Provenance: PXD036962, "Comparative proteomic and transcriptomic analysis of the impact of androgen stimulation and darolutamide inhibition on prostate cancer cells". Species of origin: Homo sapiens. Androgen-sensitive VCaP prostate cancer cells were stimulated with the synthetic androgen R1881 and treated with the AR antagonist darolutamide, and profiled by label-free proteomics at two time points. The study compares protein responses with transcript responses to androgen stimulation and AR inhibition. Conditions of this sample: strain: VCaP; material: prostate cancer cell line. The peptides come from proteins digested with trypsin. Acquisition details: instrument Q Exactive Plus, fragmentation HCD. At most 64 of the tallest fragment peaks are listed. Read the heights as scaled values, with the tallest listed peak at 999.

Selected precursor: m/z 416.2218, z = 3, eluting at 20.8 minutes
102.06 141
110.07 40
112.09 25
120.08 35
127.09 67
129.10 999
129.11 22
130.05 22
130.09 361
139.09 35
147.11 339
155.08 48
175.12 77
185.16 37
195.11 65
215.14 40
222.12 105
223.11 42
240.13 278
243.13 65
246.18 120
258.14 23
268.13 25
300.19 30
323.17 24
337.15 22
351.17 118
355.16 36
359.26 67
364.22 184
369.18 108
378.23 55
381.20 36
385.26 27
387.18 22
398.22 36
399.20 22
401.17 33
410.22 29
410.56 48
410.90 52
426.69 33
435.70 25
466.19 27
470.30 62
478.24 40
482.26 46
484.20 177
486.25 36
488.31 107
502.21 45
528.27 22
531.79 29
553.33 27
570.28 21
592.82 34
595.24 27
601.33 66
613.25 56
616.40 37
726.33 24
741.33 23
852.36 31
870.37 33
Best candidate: EKEDEKELVK
Confidence: very high
Competing matches: none found
Explained intensity: 67% | Bond coverage: 7 of 9 | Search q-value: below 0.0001 | From protein: Remodeling and spacing factor 1 (RSF1, Q96T23) | Order not shown by the fragments: E1-K2, E3-D4
Fragment matches: 147.11 y1, 246.18 y2, 359.26 y3, 488.31 y4, 616.40 y5, 258.14 b2, 502.21 b4, 129.10 y1-H2O, 130.09 y1-NH3, 470.30 y4-H2O, 300.19 y5-NH3++, 364.22 y6-H2O++, 486.25 y8-H2O++, 240.13 b2-H2O, 369.18 b3-H2O, 484.20 b4-H2O, 613.25 b5-H2O, 741.33 b6-H2O, 435.70 b7-H2O++, 102.06 a1, 410.22 precursor-H2O+++, 215.14 internal EL-CO, 243.13 internal EL